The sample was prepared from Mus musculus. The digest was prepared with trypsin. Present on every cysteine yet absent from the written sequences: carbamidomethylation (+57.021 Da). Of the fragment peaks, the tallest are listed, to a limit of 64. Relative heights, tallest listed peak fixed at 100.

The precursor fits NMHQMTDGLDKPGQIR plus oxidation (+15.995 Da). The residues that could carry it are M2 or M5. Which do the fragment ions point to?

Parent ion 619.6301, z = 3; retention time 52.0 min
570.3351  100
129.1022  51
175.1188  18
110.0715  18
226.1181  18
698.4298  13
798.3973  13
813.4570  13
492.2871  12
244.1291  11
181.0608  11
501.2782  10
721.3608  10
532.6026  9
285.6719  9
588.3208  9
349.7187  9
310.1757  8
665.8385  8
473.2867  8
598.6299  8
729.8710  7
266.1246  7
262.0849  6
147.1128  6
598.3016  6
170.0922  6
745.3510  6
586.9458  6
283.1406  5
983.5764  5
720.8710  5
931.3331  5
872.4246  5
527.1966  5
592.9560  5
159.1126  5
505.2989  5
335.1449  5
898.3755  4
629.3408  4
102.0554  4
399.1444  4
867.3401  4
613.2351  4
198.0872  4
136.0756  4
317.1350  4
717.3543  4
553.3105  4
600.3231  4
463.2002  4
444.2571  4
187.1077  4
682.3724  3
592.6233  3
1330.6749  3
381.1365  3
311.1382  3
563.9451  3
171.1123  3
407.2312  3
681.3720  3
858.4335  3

The ion evidence from y12^2 at 665.8385, y13^2 at 729.8710 and y14^2 at 798.3973 matches a modified M2 and not a modification on M5. The peptide is NM(ox)HQMTDGLDKPGQIR; the site is M2.

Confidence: confident, 99%
Annotated peaks:
Imm-H	110.0715
internal GL	171.1123
y1	175.1188
b2-64	198.0872
internal DK	244.1291
b2	262.0849
internal HQ	266.1246
internal PGQ	283.1406
y5^2	285.6719
b3-64	335.1449
y6^2	349.7187
b3-18	381.1365
b3	399.1444
y7^2	407.2312
y4	473.2867
y9^2	492.2871
b4	527.1966
y14^3	532.6026
y5-17	553.3105
y5	570.3351
y11^2	600.3231
y12^2	665.8385
y6	698.4298
y13-18^2	720.8710
y13-17^2	721.3608
y13^2	729.8710
y14^2	798.3973
y7	813.4570
b8-64	867.3401
b8	931.3331
y12	1330.6749